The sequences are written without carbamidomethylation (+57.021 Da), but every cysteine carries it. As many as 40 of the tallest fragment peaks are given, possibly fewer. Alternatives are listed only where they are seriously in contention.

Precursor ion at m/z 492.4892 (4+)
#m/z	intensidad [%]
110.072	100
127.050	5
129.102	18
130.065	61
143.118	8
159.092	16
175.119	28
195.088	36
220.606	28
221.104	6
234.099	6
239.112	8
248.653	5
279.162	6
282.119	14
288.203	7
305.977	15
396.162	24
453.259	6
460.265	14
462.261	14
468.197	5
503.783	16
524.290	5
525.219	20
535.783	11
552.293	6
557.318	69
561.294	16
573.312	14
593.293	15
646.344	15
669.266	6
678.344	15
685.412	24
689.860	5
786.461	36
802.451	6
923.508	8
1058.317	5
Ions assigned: 110.07 imm. H, 159.09 imm. W, 175.12 y1, 195.09 b2, 221.10 int. HT-H2O, 239.11 int. HT, 279.16 y4++, 282.12 b3, 453.26 y7-H2O++, 460.27 y3, 462.26 y7++, 468.20 b4, 503.78 y8-CH4SO++, 525.22 b5, 535.78 y8++, 557.32 y4, 561.29 y9-CH4SO++, 593.29 y9++, 646.34 y11-CH4SO++, 669.27 b7, 678.34 y11++, 685.41 y5, 786.46 y6
Proposed peptide: HGSWGSGLDM(ox)HTKPWVR, probability 99%
Calculated monoisotopic mass: 1965.9268 Da | Precursor error: +0.5 ppm | Matched intensity: 69% | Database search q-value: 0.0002 | Source protein: Betaine--homocysteine S-methyltransferase 1 (BHMT, Q93088) | Position in protein: 328-344 | Order not fixed by the main ion series: H1-G2, W15-V16

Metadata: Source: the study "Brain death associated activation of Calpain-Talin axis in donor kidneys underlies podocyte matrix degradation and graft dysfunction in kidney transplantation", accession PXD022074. Sample: Homo sapiens. Recorded for this sample: run type: fraction series; material: kidney cortex biopsy, pooled; fraction: gel slice 14. enzyme=trypsin. Instrument: Q Exactive HF.